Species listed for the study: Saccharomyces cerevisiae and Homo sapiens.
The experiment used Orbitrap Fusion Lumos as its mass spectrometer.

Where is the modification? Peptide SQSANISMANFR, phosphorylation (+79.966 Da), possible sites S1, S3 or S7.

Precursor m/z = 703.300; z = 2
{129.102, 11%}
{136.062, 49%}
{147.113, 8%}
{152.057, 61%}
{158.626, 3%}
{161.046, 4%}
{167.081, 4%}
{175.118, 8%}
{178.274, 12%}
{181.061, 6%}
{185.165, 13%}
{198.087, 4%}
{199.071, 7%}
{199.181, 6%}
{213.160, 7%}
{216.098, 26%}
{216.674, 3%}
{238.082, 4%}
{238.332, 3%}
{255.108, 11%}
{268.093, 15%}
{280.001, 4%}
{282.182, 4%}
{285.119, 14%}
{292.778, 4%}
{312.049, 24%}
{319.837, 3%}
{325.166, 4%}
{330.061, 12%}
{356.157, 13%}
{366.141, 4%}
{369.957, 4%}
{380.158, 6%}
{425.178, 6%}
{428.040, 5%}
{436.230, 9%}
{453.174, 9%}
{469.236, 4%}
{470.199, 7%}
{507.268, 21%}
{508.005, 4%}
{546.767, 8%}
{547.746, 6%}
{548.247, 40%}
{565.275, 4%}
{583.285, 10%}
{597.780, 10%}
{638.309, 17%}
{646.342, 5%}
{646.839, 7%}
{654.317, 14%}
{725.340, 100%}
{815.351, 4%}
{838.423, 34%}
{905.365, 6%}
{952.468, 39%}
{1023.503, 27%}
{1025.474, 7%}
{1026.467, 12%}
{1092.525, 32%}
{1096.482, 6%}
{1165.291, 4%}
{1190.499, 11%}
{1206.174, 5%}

S3, not S1, is consistent with b2 at 216.098 and y10 at 1190.499. Supporting ion data: y6 at 725.340, y7 at 838.423 and y8 at 952.468. Fit: S3, not S7. The site is S3, and the peptide is written SQS(+79.97)ANISMANFR.

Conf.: confident, 99%
Ion assignments:
y1 175.12
b2-H2O 198.09
b2-NH3 199.07
b2 216.10
b3-H3PO4 285.12
b4-H3PO4 356.16
y3 436.23
b5-H3PO4 470.20
y4 507.27
y10-H3PO4²⁺ 546.77
b6-H3PO4 583.29
y5 638.31
p-H3PO4²⁺ 654.32
y6 725.34
y7 838.42
y8 952.47
y9 1023.50
y10-H3PO4 1092.53
y10 1190.50